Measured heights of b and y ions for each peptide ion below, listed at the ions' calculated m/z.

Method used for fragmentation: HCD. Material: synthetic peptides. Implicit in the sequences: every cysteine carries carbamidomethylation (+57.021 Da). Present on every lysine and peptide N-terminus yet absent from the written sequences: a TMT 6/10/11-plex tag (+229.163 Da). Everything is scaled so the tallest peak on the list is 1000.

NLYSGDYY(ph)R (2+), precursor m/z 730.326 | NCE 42
344.213 1000 b1
175.119 740 y1
581.212 690 y3
457.297 490 b2
879.441 390 b6
620.361 220 b3
418.149 90 y2
840.292 90 y6
707.393 70 b4
764.414 70 b5
753.260 60 y5
1003.356 60 y7
1116.440 40 y8
696.239 30 y4
1042.504 30 b7

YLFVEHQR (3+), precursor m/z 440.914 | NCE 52
393.234 1000 b1
506.318 260 b2
175.119 240 y1
303.178 120 y2
440.236 90 y3
220.622 30 y3²⁺
569.279 30 y4
653.386 30 b3
668.347 10 y5

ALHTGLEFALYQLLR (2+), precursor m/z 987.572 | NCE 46
301.207 1000 b1
414.291 460 b2
476.277 390 b7²⁺
175.119 340 y1
551.350 200 b3
549.811 170 b8²⁺
709.419 90 b5
585.329 80 b9²⁺
288.203 70 y2
951.546 60 b7
1023.599 60 y8
401.287 50 y3
692.409 50 y5
529.346 40 y4
652.398 40 b4
876.530 40 y7
1322.747 40 y11
822.503 30 b6
1098.615 30 b8
1169.652 30 b9

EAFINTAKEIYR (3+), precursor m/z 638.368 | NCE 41
577.318 1000 b3
175.119 980 y1
430.250 740 b2
359.213 650 b1
451.266 340 y3
690.402 330 b4
731.919 240 b9²⁺
804.445 180 b5
667.398 150 b8²⁺
338.182 140 y2
777.946 120 y11²⁺
869.993 120 b11²⁺
580.309 100 y4
612.351 90 y8²⁺
1223.695 90 y8
668.893 70 y9²⁺
742.427 70 y10²⁺
976.530 70 b7
504.806 60 y6²⁺
555.329 60 y7²⁺
788.461 60 b10²⁺
905.493 50 b6
937.567 40 y5
1008.604 40 y6
1109.652 40 y7
1336.779 30 y9
469.287 20 y5²⁺

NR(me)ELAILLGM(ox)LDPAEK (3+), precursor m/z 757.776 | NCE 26
758.436 1000 y12²⁺
799.961 300 b12²⁺
673.408 240 y4
742.447 100 b11²⁺
685.905 80 b10²⁺
788.435 80 y5
337.208 70 y4²⁺
583.877 70 b8²⁺
527.335 60 b7²⁺
612.387 40 b9²⁺
1105.576 30 y8
376.276 20 y1
394.721 20 y5²⁺
505.318 20 y2
901.519 20 y6
1053.662 20 b7
1166.746 20 b8
470.793 10 b6²⁺
553.292 10 y8²⁺
609.834 10 y9²⁺
666.376 10 y10²⁺
884.005 10 b14²⁺
948.527 10 b15²⁺
1598.914 10 b12

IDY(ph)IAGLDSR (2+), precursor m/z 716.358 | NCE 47
262.151 1000 y2
458.281 440 b2
175.119 290 y1
701.311 160 b3
343.254 120 b1
814.395 50 b4
618.321 40 y6
885.432 40 b5
377.178 30 y3
547.283 30 y5
942.453 30 b6
974.434 20 y8
490.262 10 y4
731.405 10 y7